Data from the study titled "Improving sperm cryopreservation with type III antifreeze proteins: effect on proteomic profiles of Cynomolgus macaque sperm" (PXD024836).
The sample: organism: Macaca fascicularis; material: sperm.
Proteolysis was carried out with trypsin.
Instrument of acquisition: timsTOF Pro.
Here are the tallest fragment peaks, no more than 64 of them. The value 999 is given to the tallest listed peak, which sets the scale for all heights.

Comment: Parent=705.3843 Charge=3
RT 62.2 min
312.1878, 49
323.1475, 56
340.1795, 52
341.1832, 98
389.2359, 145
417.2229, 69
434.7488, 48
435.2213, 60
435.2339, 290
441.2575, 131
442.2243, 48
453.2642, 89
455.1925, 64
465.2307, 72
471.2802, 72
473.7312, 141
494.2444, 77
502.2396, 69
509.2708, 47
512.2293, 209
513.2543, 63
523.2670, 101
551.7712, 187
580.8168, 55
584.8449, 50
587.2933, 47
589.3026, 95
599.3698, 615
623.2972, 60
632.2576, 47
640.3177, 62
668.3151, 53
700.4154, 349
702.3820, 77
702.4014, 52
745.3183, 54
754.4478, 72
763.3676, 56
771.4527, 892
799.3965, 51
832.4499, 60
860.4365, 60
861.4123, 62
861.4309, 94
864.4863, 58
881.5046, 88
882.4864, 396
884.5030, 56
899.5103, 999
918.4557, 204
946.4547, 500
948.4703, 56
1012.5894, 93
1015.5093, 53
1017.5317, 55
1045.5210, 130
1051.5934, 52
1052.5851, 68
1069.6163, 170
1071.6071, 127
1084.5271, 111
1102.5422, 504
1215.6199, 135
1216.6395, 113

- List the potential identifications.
  SPHLPGLEDVGIQATPLELK (confidence 99%)

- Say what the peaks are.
  int TPL at 312.19, y3 at 389.24, b4-H2O at 417.22, b4 at 435.23, y8-H2O++ at 441.26, int PLEL at 453.26, b9++ at 473.73, int PGLED at 512.23, b10++ at 523.27, b11++ at 551.77, y11++ at 584.84, b6 at 589.30, y5 at 599.37, y6 at 700.42, b7 at 702.38, y7 at 771.45, y8-H2O at 881.50, y8-NH3 at 882.49, y8 at 899.51, a9 at 918.46, b9 at 946.45, y9 at 1012.59, a10 at 1017.53, b10 at 1045.52, y10-NH3 at 1052.59, y10 at 1069.62, b11-H2O at 1084.53, b11 at 1102.54, b12 at 1215.62